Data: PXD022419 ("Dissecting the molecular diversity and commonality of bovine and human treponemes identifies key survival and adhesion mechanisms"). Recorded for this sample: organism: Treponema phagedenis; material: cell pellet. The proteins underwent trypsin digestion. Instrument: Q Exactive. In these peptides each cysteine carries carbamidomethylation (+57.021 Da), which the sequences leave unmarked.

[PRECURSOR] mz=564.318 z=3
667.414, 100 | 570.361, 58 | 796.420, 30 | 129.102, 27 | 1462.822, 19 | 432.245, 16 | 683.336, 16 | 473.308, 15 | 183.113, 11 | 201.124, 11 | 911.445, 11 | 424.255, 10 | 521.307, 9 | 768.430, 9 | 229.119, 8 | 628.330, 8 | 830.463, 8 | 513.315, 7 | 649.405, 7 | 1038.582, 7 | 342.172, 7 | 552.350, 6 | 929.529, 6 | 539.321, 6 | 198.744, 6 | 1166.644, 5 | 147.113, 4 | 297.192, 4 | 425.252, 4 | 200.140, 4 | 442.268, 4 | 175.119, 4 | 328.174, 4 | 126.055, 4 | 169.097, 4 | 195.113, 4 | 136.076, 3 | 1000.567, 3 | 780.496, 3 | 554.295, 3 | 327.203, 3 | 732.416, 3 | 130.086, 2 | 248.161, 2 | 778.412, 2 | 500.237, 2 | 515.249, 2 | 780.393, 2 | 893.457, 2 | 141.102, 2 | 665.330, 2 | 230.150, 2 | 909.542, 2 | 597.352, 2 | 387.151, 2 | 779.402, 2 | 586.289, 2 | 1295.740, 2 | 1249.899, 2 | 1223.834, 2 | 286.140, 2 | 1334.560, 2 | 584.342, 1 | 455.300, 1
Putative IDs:
* LDPAKQEELPPPTKK [near certain, 98%]
Mods: none; Chemical formula: C76H127N19O24; Explained intensity: 69%; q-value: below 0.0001
Peak labels:
667.414, 100 (y6) | 570.361, 58 (y5) | 796.420, 30 (unassigned) | 129.102, 27 (y1-H2O) | 1462.822, 19 (y13) | 432.245, 16 (unassigned) | 683.336, 16 (int PAKQEE) | 473.308, 15 (y4) | 183.113, 11 (unassigned) | 201.124, 11 (a2) | 911.445, 11 (b8) | 424.255, 10 (int PPTK) | 521.307, 9 (int PPPTK) | 768.430, 9 (unassigned) | 229.119, 8 (b2) | 628.330, 8 (unassigned) | 830.463, 8 (unassigned) | 513.315, 7 (unassigned) | 649.405, 7 (y6-H2O) | 1038.582, 7 (y9) | 342.172, 7 (unassigned) | 552.350, 6 (y5-H2O) | 929.529, 6 (unassigned) | 539.321, 6 (unassigned) | 198.744, 6 (unassigned) | 1166.644, 5 (y10) | 147.113, 4 (y1) | 297.192, 4 (int PAK) | 425.252, 4 (int PAKQ) | 200.140, 4 (int AK) | 442.268, 4 (unassigned) | 175.119, 4 (unassigned) | 328.174, 4 (unassigned) | 126.055, 4 (unassigned) | 169.097, 4 (int PA) | 195.113, 4 (int PP) | 136.076, 3 (unassigned) | 1000.567, 3 (unassigned) | 780.496, 3 (y7) | 554.295, 3 (int PAKQE) | 327.203, 3 (int PTK) | 732.416, 3 (unassigned) | 130.086, 2 (y1-NH3) | 248.161, 2 (unassigned) | 778.412, 2 (unassigned) | 500.237, 2 (int QEEL) | 515.249, 2 (int KQEE) | 780.393, 2 (unassigned) | 893.457, 2 (unassigned) | 141.102, 2 (int PA-CO) | 665.330, 2 (unassigned) | 230.150, 2 (int TK) | 909.542, 2 (y8) | 597.352, 2 (unassigned) | 387.151, 2 (int QEE) | 779.402, 2 (unassigned) | 586.289, 2 (unassigned) | 1295.740, 2 (unassigned) | 1249.899, 2 (unassigned) | 1223.834, 2 (unassigned) | 286.140, 2 (unassigned) | 1334.560, 2 (unassigned) | 584.342, 1 (unassigned) | 455.300, 1 (y4-H2O)